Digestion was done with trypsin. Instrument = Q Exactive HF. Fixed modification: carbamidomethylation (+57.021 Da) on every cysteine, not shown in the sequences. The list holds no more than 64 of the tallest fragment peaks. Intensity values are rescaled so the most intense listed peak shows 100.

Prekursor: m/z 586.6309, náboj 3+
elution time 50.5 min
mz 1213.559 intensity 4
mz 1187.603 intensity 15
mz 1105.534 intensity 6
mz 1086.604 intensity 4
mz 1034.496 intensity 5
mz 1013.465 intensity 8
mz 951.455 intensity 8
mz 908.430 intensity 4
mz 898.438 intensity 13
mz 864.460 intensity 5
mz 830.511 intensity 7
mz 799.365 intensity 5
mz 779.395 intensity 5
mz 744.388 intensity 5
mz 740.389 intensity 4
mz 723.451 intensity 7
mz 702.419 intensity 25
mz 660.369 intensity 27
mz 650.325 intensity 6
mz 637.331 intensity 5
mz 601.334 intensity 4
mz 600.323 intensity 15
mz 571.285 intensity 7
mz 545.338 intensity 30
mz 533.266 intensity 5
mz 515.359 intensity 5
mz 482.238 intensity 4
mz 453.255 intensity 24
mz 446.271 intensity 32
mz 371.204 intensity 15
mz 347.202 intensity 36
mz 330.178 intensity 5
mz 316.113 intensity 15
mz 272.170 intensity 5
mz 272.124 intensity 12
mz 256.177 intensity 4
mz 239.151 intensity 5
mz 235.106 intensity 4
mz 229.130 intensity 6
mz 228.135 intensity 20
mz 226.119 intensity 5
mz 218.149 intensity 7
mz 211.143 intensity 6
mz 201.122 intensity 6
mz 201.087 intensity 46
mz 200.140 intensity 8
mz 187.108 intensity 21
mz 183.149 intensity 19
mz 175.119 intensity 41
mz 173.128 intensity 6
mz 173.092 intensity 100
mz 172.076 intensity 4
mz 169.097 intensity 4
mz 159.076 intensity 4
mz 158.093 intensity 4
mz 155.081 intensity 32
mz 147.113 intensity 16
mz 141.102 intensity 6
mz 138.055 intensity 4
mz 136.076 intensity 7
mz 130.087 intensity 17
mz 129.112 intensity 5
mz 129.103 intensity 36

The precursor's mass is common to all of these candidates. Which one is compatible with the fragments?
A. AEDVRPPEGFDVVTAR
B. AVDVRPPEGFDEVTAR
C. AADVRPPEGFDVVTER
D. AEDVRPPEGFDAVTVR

The answer is A. How many b and y ions match? 13 for A, 4 for B, 1 for C and 11 for D.

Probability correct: 0.99
Identified fragments: 175.119 y1; 347.202 y3; 446.271 y4; 545.338 y5; 660.369 y6; 864.460 y8; 1187.603 y11; 779.395 y14 2+; 201.087 b2; 316.113 b3; 571.285 b5; 951.455 b9; 1213.559 b11; 158.093 y1-NH3; 229.130 y2-NH3; 330.178 y3-NH3; 650.325 b6-H2O; 173.092 a2; 173.128 internal VT-CO; 201.122 internal VT; 256.177 internal VR; 371.204 internal DVR; 129.112 immonium R
Further peaks fit a co-eluting peptide: RAPQFASFEAHIALAK (3+), giving 147.113 y1; 218.149 y2; 453.255 b4; 600.323 b5; 723.451 y7; 1105.534 b10